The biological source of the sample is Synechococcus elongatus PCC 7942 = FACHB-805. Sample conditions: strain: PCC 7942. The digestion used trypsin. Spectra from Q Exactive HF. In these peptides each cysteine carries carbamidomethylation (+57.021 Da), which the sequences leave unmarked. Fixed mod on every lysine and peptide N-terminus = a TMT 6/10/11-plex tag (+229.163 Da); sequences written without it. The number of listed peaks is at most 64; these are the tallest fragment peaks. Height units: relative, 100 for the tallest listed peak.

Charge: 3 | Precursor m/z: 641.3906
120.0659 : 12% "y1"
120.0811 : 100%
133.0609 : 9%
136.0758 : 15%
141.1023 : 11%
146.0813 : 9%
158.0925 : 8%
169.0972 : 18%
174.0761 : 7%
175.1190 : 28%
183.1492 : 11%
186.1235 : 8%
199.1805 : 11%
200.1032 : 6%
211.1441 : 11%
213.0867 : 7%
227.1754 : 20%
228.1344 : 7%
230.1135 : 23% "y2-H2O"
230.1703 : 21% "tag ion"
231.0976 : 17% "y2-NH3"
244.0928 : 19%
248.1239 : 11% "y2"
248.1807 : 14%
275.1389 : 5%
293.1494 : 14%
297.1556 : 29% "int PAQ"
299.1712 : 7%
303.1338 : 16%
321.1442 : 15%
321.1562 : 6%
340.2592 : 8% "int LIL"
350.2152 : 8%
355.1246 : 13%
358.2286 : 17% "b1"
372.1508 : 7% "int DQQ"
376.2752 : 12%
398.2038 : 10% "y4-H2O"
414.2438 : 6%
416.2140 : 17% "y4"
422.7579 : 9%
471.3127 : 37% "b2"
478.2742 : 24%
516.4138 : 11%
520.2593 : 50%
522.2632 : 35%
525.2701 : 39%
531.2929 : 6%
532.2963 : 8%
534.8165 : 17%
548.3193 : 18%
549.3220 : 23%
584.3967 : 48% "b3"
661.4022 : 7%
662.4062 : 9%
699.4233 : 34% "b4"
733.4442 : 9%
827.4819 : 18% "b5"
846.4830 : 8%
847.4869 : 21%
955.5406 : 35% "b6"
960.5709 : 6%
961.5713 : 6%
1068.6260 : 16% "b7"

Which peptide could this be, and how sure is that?
QLIDQQLILLVPAQT
How sure: 99%

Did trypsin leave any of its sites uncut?
There are none.